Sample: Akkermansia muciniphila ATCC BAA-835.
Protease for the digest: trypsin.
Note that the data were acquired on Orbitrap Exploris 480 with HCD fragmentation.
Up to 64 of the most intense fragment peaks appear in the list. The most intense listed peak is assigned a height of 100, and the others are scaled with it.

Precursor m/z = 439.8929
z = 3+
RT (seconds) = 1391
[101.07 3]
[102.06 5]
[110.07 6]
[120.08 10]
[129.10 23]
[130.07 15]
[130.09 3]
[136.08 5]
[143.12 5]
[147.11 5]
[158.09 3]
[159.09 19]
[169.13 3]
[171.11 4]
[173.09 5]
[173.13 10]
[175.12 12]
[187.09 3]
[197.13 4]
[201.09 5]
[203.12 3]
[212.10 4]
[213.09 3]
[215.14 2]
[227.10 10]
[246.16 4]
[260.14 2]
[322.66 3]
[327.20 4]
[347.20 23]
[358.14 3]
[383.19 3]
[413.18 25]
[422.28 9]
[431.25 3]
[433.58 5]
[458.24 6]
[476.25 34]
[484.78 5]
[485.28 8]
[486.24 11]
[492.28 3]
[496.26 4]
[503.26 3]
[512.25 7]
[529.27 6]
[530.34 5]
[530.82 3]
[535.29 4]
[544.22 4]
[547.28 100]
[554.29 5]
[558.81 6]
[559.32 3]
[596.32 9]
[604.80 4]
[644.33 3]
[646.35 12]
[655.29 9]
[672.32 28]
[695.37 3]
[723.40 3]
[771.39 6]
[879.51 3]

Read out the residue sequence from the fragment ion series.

Converting the precursor at m/z 439.8929 (3+) to neutral mass gives 1316.657 Da.

y ladder, read from the C-terminal end, beginning with water plus a proton (19.018):
y1 175.12: +156.10 = R
y2 246.16: +71.04 = A
y3 347.20: +101.04 = T
y4 476.25: +129.05 = E
y5 547.28: +71.03 = A
y6 646.35: +99.07 = V
The gap from the last y ion to the whole peptide (MH+) is 671.31, which corresponds to unidentified residues

In the b series, reading runs from the N-terminus and begins at a proton (1.007):
b2 260.14: +259.13 = a gap that could be K + M
b4 486.24: +226.10 = a gap that could be E + P
b5 672.32: +186.08 = W
b6 771.39: +99.07 = V

Putting the steps together: (259.13 Da)(226.10 Da)WVAETAR. This is not a full sequence.

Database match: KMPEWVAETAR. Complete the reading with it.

KM accounts for the 259.13 gap (calc. 259.135).
PE accounts for the 226.10 gap (calc. 226.095).
Total: 1316.655 Da calculated, 1316.657 Da from the precursor.

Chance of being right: 99%
Peak labels: y_1 at 175.12, y_2 at 246.16, y_3 at 347.20, y_4 at 476.25, y_5 at 547.28, y_6 at 646.35, b_2 at 260.14, b_4 at 486.24, b_5 at 672.32, b_6 at 771.39, y_1-NH3 at 158.09, y_4-H2O at 458.24, y_5-H2O at 529.27, b_5-NH3 at 655.29, a_5 at 644.33, int VA-CO at 143.12, int VA at 171.11, int TA at 173.09, int AE at 201.09, int PE at 227.10, int MPE at 358.14, int PEW at 413.18, int PEWV at 512.25, int MPEW at 544.22, E immonium at 102.06, W immonium at 159.09